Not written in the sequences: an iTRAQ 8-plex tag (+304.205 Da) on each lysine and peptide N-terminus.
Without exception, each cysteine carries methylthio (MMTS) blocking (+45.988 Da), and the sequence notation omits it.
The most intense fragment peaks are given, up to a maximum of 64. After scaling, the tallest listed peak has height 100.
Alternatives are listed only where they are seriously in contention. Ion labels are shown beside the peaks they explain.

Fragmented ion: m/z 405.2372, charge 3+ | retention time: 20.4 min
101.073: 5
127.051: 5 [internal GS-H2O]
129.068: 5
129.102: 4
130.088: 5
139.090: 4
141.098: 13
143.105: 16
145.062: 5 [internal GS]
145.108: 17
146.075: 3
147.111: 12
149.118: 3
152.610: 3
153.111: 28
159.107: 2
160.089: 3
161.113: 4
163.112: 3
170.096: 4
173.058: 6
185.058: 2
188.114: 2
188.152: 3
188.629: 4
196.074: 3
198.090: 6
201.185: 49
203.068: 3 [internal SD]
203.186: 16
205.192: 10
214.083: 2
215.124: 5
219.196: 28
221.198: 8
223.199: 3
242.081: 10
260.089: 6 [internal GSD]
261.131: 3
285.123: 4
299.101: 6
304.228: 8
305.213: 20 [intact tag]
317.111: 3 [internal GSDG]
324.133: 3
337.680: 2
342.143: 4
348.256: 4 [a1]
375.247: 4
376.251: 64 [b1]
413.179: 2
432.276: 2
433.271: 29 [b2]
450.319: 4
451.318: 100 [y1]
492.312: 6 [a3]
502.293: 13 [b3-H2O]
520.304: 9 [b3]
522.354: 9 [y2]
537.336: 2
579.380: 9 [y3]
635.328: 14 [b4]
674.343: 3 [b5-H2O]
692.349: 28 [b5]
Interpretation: AGSDGAK, probability 99%
PTMs: only the fixed ones; Elemental formula: C37[13C]14H88N14[15N]2O17; Mass error: -2.1 ppm; Intensity explained: 49%; Bonds covered: 6 of 6; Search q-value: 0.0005; Protein match: Chloride intracellular channel protein 1 (CLIC1, O00299); Position in protein: 14-20; Neutral mass: 1212.690 Da

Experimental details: Sample: Homo sapiens. Recorded for this sample: strain: Calu-3; material: cells. The sample was digested using trypsin. Spectra were acquired on TripleTOF 5600.